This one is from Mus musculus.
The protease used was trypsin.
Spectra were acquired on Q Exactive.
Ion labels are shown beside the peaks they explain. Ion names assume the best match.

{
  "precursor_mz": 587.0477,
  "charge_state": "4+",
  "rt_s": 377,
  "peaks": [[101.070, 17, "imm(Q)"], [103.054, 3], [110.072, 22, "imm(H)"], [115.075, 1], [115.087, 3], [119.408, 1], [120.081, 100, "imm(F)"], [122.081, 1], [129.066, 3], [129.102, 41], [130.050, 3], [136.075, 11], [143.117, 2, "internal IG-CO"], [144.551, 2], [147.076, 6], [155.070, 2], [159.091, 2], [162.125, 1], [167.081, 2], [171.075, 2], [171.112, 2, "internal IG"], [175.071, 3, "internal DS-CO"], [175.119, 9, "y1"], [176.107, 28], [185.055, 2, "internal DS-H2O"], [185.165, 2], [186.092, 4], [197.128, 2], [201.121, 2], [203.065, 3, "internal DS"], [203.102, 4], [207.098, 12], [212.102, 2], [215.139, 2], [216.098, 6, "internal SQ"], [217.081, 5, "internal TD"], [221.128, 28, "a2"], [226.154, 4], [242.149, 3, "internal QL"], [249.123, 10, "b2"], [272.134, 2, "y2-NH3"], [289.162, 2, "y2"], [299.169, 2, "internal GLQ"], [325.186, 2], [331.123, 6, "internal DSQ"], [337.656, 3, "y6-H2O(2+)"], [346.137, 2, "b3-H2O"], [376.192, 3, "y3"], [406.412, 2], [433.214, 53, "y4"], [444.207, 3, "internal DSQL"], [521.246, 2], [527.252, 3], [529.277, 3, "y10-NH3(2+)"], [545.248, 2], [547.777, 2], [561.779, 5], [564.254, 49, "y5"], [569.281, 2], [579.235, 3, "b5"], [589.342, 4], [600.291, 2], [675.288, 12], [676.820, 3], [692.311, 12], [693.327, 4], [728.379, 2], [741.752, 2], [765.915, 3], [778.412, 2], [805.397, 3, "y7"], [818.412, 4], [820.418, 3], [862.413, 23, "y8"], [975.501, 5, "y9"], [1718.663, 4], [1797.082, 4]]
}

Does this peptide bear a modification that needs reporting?
No modification to report.

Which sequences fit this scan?
FTDSQLQEGKHVIGLQMGSNR, very high

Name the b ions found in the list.
b2 and b5.

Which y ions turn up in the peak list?
y1, y2, y3, y4, y5, y7, y8 and y9.

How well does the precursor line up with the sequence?
We calculate m/z 587.0471, so the error is +1.0 ppm.